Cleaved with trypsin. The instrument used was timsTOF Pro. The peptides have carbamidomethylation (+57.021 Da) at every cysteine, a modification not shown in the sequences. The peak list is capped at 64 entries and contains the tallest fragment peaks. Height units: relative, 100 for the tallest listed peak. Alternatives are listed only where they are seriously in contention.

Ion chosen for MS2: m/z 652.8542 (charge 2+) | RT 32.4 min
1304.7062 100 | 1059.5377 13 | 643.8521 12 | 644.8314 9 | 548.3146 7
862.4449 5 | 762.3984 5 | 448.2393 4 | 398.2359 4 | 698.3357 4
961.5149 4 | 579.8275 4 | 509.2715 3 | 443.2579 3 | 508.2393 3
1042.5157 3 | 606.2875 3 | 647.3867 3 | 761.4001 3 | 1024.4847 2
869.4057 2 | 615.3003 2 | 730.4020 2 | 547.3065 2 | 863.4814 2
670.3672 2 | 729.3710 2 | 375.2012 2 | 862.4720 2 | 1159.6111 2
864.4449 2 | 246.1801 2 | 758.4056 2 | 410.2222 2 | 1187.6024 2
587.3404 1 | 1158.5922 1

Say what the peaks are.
{"246.1801": "y2", "443.2579": "b4", "448.2393": "y4", "547.3065": "y5", "643.8521": "prec-H2O^2+", "730.4020": "a7", "758.4056": "b7", "761.4001": "y7", "862.4449": "y8", "961.5149": "y9", "1042.5157": "b10-NH3", "1059.5377": "b10", "1158.5922": "b11", "1304.7062": "prec"}

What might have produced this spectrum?
KNTVTDVVSDVK [99%]

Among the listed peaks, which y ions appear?
y2, y4, y5, y7, y8 and y9.

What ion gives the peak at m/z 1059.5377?
m/z 1059.5377 = b10; the first 10 residues (KNTVTDVVSD), charge 1+.

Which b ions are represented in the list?
b4, b7, b10 and b11.

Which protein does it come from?
UvrABC system protein A (SAMN05444388_105175, A0A1M7BNG6), residues 139 to 150; the same sequence is also encoded elsewhere (other genes: 1).